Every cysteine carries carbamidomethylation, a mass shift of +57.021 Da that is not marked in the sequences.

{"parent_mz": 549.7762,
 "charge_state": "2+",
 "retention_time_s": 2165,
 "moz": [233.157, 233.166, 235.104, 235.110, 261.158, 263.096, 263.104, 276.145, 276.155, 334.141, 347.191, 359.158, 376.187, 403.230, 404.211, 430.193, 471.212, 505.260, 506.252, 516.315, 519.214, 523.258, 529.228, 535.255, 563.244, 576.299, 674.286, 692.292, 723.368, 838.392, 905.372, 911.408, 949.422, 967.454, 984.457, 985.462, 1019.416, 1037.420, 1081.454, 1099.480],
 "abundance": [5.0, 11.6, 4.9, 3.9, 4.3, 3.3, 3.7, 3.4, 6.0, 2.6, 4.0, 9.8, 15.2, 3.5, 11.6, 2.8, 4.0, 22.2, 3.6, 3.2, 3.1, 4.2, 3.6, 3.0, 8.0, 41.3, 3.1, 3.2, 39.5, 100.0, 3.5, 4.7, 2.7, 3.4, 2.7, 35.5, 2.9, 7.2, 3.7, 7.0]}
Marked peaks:
m/z 233.166: a2+
m/z 235.110: int(FD-CO)
m/z 261.158: b2+
m/z 263.104: int(FD)
m/z 276.155: y2+
m/z 334.141: int(DFA)
m/z 347.191: y3+
m/z 359.158: int(TGAE)
m/z 376.187: b3+
m/z 404.211: y4+
m/z 505.260: y5+
m/z 523.258: b4+
m/z 576.299: y6+
m/z 723.368: y7+
m/z 838.392: y8+
m/z 967.454: y9-H2O+
m/z 985.462: y9+
Top hit: LFDFATGAEK (near certain, 99%)
PTMs: none
Formula: C51H75N11O16
Intensity explained: 78%
Neutral mass: 1097.538 Da
Residues the ladder does not order: E9-K10

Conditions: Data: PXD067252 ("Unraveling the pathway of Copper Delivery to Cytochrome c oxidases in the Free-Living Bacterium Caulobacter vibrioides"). Species of origin: Caulobacter vibrioides NA1000. Sample conditions: strain: NA1000; material: whole cells. The protein sample was treated with trypsin for digestion. The mass spectrometer used for acquisition was timsTOF Pro.